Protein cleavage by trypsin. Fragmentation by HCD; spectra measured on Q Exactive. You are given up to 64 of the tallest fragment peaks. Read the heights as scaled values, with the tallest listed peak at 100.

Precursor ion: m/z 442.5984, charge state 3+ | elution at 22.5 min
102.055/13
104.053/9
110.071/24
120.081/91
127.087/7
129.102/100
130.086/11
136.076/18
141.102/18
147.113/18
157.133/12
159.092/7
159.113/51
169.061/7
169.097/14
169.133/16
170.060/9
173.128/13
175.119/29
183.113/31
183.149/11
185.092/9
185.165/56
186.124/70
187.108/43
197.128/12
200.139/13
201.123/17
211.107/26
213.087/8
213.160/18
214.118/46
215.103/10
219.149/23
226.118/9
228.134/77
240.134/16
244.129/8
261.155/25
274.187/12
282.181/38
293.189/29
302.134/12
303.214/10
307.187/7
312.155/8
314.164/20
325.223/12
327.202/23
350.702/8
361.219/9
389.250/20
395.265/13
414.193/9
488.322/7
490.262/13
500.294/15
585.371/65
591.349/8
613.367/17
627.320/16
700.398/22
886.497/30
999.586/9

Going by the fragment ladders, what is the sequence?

The precursor, m/z 442.5984 with charge state 3+, has neutral mass 1324.773 Da.

y series from the C-terminal end, starting value H2O + H+ (19.018):
y1 147.113: +128.095 = K
y2 261.155: +114.042 = N
y3 389.250: +128.095 = K
y4 488.322: +99.072 = V
y5 585.371: +97.049 = P
y6 700.398: +115.027 = D
y(n) 886.497: +186.099 = a mass that would fit W, or S + V
y(n) 999.586: +113.089 = L/I
MH+ minus the last y ion: 326.19 = a stretch of undetermined residues

Here is the b series, read from the N-terminus and starting from a proton (1.007):
b2 228.134: +227.127 = a mass that would fit A + R, or L/I + N, or Q + V
b3 327.202: +99.068 = V

Result: {227.127}VL{186.099}DPVKNK, incomplete where a mass is shown. I and L are not distinguished.

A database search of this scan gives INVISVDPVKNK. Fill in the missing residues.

IN weighs 227.127, for the gap of 227.127.
SV weighs 186.100, for the gap of 186.099.
Whole peptide: calculated 1324.771 Da, measured 1324.773.

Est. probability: 99%
Identified fragments:
- y1-H2O, 129.10
- b2, 228.13
- y5, 585.37
- y8, 886.50
- y5++, 293.19
- b2-NH3, 211.11
- y2, 261.16
- b3, 327.20
- y6, 700.40
- y3, 389.25
- y1, 147.11
- y9++, 500.29
- a2, 200.14
- internal-SVD, 302.13
- internal-PVK, 325.22
- y1-NH3, 130.09
- y9, 999.59
- y2-NH3, 244.13
- y6++, 350.70
- internal-VDP, 312.16
- y4, 488.32